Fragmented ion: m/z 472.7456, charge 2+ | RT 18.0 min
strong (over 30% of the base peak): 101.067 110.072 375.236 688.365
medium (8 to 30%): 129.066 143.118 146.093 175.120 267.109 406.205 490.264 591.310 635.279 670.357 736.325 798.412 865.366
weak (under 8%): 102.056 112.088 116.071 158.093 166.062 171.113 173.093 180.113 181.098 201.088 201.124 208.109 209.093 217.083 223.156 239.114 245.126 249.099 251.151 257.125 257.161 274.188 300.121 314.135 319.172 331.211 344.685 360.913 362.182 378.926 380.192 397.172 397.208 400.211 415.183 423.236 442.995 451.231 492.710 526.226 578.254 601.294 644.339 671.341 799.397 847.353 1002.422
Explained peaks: 175.12 is y1+ | 274.19 is y2+ | 375.24 is y3+ | 490.26 is y4+ | 591.31 is y5+ | 688.37 is y6+ | 344.69 is y6++ | 129.07 is b2+ | 257.13 is b3+ | 158.09 is y1-NH3+ | 257.16 is y2-NH3+ | 670.36 is y6-H2O+ | 671.34 is y6-NH3+ | 798.41 is y7-H2O+ | 799.40 is y7-NH3+ | 239.11 is b3-H2O+ | 201.12 is internal TV | 217.08 is internal TD | 314.14 is internal PTD | 415.18 is internal PTDT | 112.09 is imm R-NH3
Shortlist:
1. GAQPTDTVR, 99%
Bond coverage: 7 of 8
Neutral mass: 943.477 Da
Residues the ladder does not order: G1-A2
Probably co-isolated: VAEIHETGGDSGSR (3+, m/z 472.23): 171.11 is b2+ | 319.17 is y3+ | 406.21 is y4+ | 578.25 is y6+ | 635.28 is y7+ | 736.33 is y8+ | 865.37 is y9+ | 1002.42 is y10+

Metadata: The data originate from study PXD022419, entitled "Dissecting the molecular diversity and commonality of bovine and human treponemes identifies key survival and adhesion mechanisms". Sample details: organism: Treponema sp. T19; material: cell pellet. Proteolytic enzyme: trypsin. Spectrometer: Q Exactive.